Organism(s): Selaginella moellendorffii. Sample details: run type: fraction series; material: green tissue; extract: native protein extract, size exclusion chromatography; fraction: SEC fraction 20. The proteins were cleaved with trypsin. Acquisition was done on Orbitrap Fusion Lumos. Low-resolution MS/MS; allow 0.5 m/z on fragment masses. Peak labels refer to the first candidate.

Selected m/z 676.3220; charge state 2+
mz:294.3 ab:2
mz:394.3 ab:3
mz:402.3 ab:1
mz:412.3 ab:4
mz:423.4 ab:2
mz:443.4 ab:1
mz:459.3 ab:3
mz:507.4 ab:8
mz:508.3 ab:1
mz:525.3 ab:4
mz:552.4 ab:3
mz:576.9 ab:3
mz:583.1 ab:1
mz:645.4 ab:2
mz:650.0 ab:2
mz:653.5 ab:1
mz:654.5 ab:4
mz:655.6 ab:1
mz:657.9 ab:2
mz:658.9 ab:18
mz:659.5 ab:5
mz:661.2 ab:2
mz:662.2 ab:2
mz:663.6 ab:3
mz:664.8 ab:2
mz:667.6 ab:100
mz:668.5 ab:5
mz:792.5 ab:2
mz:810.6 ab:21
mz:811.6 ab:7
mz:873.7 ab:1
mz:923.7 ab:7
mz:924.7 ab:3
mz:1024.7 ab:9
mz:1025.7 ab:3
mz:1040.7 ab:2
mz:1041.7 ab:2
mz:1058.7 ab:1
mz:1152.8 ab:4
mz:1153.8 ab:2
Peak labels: 552.4 [y4], 810.6 [y6], 923.7 [y7], 1024.7 [y8], 1152.8 [y9], 576.9 [y9^2], 1058.7 [b9], 663.6 [y5-H2O], 412.3 [b4-NH3], 525.3 [b5-NH3], 653.5 [b6-H2O], 654.5 [b6-NH3], 667.6 [parent-H2O^2], 655.6 [b6-NH3 iso1], 811.6 [y6 iso1], 924.7 [y7 iso1], 1025.7 [y8 iso1], 1153.8 [y9 iso1]
Proposed peptides: {"QAQTLEEEEFK": "99%"}
PTMs: none
Error: -0.6 ppm
Matched intensity: 72%
Backbone bonds with an ion: 6 of 10
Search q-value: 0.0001
Precursor neutral mass: 1350.629 Da
Residues whose order the peaks leave open: Q1-A2, F10-K11